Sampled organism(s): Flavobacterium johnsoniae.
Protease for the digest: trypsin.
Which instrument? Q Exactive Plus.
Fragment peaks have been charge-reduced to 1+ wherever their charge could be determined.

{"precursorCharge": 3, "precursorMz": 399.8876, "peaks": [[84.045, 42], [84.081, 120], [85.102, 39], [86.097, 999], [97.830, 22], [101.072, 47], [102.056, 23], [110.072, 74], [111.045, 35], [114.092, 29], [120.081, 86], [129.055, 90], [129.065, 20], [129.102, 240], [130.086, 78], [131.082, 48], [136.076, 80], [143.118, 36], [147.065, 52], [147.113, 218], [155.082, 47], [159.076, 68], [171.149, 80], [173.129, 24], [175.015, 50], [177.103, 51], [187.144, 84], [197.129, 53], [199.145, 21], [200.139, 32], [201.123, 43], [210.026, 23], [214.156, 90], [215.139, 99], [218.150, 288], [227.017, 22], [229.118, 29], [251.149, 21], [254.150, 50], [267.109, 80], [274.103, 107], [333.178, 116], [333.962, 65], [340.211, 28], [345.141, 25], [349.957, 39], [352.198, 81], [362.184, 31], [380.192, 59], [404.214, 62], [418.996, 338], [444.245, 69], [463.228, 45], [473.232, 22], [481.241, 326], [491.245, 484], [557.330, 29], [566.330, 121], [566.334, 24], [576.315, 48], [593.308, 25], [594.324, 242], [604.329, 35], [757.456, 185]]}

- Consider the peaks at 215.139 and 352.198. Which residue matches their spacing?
  The observed gap, 137.059, agrees with the residue mass of histidine (H), 137.059.

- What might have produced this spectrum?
  TIHELISADAK (99%)

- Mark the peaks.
  imm(E-H2O) (84.045), imm(K-NH3) (84.081), imm(L/I) (86.097), imm(E) (102.056), imm(H) (110.072), y1-H2O (129.102), y1-NH3 (130.086), SA-CO internal (131.082), y1 (147.113), SA internal (159.076), a2 (187.144), b2-H2O (197.129), y2-H2O (200.139), y2-NH3 (201.123), b2 (215.139), y2 (218.150), IH internal (251.149), HE internal (267.109), SAD internal (274.103), y3 (333.178), SADA internal (345.141), b3 (352.198), IHE-H2O internal (362.184), IHE internal (380.192), y4 (404.214), b4-H2O (463.228), y5-H2O (473.232), b4 (481.241), y5 (491.245), a5 (566.330), b5-H2O (576.315), b5 (594.324), y6 (604.329)

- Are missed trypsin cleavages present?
  None present.

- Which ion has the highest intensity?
  Assignment for m/z 86.097: imm(L/I), i.e. the immonium ion of leucine or isoleucine.